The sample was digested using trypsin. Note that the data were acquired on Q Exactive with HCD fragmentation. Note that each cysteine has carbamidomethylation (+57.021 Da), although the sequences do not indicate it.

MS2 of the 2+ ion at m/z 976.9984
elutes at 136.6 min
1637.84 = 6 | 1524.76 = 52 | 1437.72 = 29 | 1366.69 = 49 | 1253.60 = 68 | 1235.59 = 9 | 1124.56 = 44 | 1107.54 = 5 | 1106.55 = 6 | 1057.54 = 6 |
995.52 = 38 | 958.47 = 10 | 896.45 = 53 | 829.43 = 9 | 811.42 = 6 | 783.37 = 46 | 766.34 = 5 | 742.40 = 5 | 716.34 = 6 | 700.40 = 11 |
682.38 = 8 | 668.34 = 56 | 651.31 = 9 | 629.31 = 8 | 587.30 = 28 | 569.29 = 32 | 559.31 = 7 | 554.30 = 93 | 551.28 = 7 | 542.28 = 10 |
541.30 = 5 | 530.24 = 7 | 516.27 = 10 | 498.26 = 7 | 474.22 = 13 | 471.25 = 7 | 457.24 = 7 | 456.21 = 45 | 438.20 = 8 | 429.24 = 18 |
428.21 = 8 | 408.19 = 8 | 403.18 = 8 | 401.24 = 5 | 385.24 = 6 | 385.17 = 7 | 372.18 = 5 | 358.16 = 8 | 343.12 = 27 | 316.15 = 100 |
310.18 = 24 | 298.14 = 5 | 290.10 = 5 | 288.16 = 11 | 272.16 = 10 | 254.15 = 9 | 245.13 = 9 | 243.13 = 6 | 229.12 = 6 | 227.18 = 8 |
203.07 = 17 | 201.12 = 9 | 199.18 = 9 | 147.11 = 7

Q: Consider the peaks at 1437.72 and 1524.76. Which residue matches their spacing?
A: The interval measures 87.04 and matches serine (S), residue mass 87.03.

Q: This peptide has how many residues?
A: Length: 17 residues.

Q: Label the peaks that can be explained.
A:
y1 +K 147.11
y2 +Y 310.18
y3 +F 457.24
y4 +P 554.30
y5 +N 668.34
y6 +D 783.37
y7 +I 896.45
y8 +V 995.52
y9 +E 1124.56
y10 +E 1253.60
y11 +L 1366.69
y12 +A 1437.72
y13 +S 1524.76
y14 +L 1637.84
b2 +SD 203.07
b3 +L 316.15
b4 +L 429.24
b5 +S 516.27
b6 +A 587.30
b8 +LE 829.43
b9 +E 958.47
b10 +V 1057.54
y5-NH3 651.31
y6-NH3 766.34
y9-H2O 1106.55
y9-NH3 1107.54
y10-H2O 1235.59
b3-H2O 298.14
b6-H2O 569.29
b8-H2O 811.42
a3 288.16
a4 401.24
a6 559.31
int. LL-CO 199.18
int. LS 201.12
int. LL 227.18
int. DL 229.12
int. LE 243.13
int. PF 245.13
int. LSA-H2O 254.15
int. LSA 272.16
int. EEV 358.16
int. LEE 372.18
int. LLSA 385.24
int. PFY 408.19
int. LEEV 471.25

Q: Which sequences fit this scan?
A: SDLLSALEEVIDNPFYK
Chance of being right: 0.99

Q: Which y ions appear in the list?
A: y1, y2, y3, y4, y5, y6, y7, y8, y9, y10, y11, y12, y13 and y14.

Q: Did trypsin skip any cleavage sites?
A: No.

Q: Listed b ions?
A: b2, b3, b4, b5, b6, b8, b9 and b10.